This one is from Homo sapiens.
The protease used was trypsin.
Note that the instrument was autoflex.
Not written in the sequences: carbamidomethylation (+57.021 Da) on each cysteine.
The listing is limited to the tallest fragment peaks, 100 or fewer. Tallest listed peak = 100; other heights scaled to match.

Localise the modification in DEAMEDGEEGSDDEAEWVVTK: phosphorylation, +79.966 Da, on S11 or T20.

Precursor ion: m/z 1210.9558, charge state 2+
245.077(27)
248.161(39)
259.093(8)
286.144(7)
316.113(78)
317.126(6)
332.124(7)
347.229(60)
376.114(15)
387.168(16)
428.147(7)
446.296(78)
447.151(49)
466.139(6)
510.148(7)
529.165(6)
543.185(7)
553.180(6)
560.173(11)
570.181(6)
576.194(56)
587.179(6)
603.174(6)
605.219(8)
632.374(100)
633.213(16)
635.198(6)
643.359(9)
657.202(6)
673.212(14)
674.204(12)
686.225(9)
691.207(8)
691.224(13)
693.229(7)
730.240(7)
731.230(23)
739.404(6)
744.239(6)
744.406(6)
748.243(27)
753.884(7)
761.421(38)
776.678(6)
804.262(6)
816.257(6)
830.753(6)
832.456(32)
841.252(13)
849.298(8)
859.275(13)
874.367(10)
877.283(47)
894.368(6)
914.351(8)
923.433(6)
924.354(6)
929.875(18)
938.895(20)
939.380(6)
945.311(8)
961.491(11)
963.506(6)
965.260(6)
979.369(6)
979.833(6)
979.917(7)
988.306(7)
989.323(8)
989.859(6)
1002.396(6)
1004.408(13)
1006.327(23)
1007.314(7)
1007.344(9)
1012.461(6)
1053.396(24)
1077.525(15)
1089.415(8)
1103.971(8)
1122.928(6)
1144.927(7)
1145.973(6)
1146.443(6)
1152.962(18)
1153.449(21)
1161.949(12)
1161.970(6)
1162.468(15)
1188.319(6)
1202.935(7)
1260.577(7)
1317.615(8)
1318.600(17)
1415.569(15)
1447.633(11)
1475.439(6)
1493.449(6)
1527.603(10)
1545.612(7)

What is seen for y3 at 347.229, y4 at 446.296 and y5 at 632.374 fits S11 and does not fit T20. The modification lies on S11, hence DEAMEDGEEGS(ph)DDEAEWVVTK.

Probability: 99%
Peak labels: y5 632.37; b3 316.11; y4 446.30; y3 347.23; b5 576.19; b4 447.15; b8 877.28; y2 248.16; y6 761.42; y7 832.46; b2 245.08; b7 748.24; y18(2+) 1053.40; b9 1006.33; y20(2+) 1153.45; y17-H3PO4(2+) 938.90; internal AEW 387.17; p-H3PO4(2+) iso1 1162.47; internal MED 376.11; y12 1415.57; b6-H2O 673.21; y18-H3PO4(2+) 1004.41; b6 691.22; b8-H2O 859.28; y8 961.49; y13-NH3 1527.60; y16-H3PO4(2+) 874.37; y16-H2O(2+) 914.35; internal EE 259.09; b9-H2O 988.31; internal EAM 332.12; y20-NH3(2+) 1144.93; y11-H3PO4 1260.58; b7-H2O 730.24; y17-NH3(2+) 979.37; p-H3PO4(2+) 1161.97